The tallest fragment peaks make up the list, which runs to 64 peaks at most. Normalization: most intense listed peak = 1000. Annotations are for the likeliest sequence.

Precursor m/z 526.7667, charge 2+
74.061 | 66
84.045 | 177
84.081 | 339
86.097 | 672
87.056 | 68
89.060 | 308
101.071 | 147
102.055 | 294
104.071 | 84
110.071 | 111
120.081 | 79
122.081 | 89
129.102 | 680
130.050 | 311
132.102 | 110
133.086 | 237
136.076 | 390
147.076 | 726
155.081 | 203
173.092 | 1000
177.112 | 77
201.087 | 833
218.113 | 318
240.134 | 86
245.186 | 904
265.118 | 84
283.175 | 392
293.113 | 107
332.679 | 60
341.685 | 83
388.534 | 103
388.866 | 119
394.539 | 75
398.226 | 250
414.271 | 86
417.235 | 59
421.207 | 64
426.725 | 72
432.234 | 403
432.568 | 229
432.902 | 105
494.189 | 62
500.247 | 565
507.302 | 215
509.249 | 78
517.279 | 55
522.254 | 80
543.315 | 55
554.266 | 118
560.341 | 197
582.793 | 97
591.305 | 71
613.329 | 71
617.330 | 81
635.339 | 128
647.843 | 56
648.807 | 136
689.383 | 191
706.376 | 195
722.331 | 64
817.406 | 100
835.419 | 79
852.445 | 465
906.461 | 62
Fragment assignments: 74.061: immonium T; 84.045: immonium E-H2O; 84.081: immonium K-NH3; 86.097: immonium L/I; 101.071: immonium Q; 102.055: immonium E; 130.050: y1-NH3; 136.076: immonium Y; 147.076: y1; 173.092: a2; 201.087: b2; 218.113: y2; 265.118: internal EY-CO; 293.113: internal EY; 414.271: internal KTIA; 421.207: internal YEK; 426.725: y7++; 522.254: internal YEKT; 543.315: y5-NH3; 560.341: y5; 689.383: y6; 722.331: b6; 817.406: b7-H2O; 835.419: b7; 852.445: y7; 906.461: b8
ID: AEYEKTIAQ [0.99]
Elemental formula: C46H73N11O17
Precursor error: +0.2 ppm
Share of listed intensity explained: 50%
Backbone bonds with an ion: 6 of 8
Residues whose order the peaks leave open: A1-E2, K5-T6

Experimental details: Sample source (organism): Homo sapiens. Recorded for this sample: strain: HMy2.C1R transfected with HLA-B*40:02; material: B lymphoblastoid cells; extract: HLA class I-bound peptides (W6/32 immunoaffinity, acid elution). Take into account that no protease digestion was applied to these peptides. The mass spectrometer used was Q Exactive, with HCD as the fragmentation method.